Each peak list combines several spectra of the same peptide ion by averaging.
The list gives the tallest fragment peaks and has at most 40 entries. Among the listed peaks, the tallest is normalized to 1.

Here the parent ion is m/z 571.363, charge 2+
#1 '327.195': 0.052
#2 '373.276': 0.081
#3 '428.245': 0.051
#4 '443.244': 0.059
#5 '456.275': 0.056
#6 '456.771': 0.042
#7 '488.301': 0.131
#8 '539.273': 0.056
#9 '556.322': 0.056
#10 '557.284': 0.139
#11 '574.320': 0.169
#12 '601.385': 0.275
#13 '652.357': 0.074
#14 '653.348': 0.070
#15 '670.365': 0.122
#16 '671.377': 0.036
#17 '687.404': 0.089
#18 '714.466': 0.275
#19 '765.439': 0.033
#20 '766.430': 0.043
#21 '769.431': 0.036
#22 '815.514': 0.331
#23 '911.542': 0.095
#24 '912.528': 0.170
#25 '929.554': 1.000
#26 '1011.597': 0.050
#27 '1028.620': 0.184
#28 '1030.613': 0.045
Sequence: LVNTLLDLIK (confidence 0.99)
Bonds covered: 7 of 9 | Stretches of unproven order: L8-K10
Peak labels:
373.276  y3
488.301  y4
601.385  y5
714.466  y6
815.514  y7
929.554  y8
1028.620  y9
327.195  b3
428.245  b4
769.431  b7
911.542  y8-H2O
912.528  y8-NH3
456.275  y8-H2O++
456.771  y8-NH3++
1011.597  y9-NH3
443.244  int TLLD

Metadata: The sample was prepared from Zea mays. Fragmentation = CID.